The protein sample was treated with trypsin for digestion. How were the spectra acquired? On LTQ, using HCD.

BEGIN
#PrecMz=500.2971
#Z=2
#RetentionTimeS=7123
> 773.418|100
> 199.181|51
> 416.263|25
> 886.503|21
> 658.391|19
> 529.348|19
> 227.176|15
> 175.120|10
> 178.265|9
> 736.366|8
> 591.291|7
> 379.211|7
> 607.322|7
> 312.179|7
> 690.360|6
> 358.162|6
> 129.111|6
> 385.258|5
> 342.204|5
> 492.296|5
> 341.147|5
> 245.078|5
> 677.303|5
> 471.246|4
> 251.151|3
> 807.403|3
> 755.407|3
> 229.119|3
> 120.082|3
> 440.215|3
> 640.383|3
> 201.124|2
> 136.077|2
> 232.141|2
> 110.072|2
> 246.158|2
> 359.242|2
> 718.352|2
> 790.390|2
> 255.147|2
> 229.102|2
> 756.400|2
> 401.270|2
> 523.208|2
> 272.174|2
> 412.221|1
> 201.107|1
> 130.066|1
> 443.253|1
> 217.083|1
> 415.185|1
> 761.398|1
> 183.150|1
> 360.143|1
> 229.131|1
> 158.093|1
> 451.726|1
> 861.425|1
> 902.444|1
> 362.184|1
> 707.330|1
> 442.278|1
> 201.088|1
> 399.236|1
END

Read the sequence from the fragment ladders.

The precursor ion (m/z 500.2971, charge 2+) has a neutral mass of 998.580 Da.

We read the y series from the C-terminus, starting from water plus a proton (19.018):
y1 175.120: +156.102 = R
y2 246.158: +71.038 = A
y3 359.242: +113.084 = L/I
y4 416.263: +57.021 = G
y5 529.348: +113.085 = L/I
y6 658.391: +129.043 = E
y7 773.418: +115.027 = D
y8 886.503: +113.085 = L/I
Difference between MH+ and the last y ion: 113.08 = L/I

b-ion series, N-terminus onward, starting at 1.007 (a proton):
b2 227.176: +226.169 = a gap consistent with L/I + L/I
b3 342.204: +115.028 = D
b4 471.246: +129.042 = E

Calculated mass 998.576 Da; matched peptide LLDELGLAR. The ladders do not distinguish L from I.

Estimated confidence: confident
Annotated peaks: 773.418 is y7; 199.181 is a2; 416.263 is y4; 886.503 is y8; 658.391 is y6; 529.348 is y5; 227.176 is b2; 175.120 is y1; 358.162 is internal-LDE; 342.204 is b3; 245.078 is internal-DE; 471.246 is b4; 755.407 is y7-H2O; 229.119 is internal-LD; 640.383 is y6-H2O; 201.124 is internal-LD-CO; 246.158 is y2; 359.242 is y3; 443.253 is a4; 217.083 is internal-DE-CO; 415.185 is internal-DELG; 229.131 is y2-NH3; 158.093 is y1-NH3; 399.236 is y4-NH3